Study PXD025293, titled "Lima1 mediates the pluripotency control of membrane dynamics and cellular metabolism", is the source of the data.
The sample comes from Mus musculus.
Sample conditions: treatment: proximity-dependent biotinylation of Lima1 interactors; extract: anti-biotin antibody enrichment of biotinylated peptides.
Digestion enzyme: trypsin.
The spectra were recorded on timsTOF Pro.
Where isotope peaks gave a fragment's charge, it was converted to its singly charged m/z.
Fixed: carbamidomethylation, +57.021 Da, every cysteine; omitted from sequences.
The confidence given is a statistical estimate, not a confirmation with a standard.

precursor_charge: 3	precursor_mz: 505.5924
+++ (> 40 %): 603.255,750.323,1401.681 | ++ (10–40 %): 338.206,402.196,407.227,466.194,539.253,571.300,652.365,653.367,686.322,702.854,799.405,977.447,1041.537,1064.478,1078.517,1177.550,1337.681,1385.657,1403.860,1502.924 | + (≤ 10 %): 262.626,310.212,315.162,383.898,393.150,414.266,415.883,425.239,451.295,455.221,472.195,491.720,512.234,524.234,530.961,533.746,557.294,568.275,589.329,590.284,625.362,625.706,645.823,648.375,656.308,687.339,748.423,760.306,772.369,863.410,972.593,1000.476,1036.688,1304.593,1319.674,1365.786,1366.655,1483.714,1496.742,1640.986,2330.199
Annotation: 466.194 (y4); 603.255 (y5 +H); 750.323 (y6 +F); 863.410 (y7 +L); 977.447 (y8 +N); 1064.478 (y9 +S); 1177.550 (y10 +L); 645.823 (y11++ +L); 1401.681 (y12 +Q[Ammonia-loss]); 338.206 (b3 +LQ[Ammonia-loss]L); 451.295 (b4 +L); 652.365 (b6 +SN); 402.196 (y4-CH4SO); 539.253 (y5-CH4SO); 686.322 (y6-CH4SO); 799.405 (y7-CH4SO); 1000.476 (y9-CH4SO); 524.234 (y9-NH3++); 1337.681 (y12-CH4SO); 748.423 (b7-NH3); 310.212 (a3); 425.239 (Q[Ammonia-loss]LLS internal)
What it could be: {"LQ[Ammonia-loss]LLSNLFHGM[Oxidation]DK": "likely, 75%"}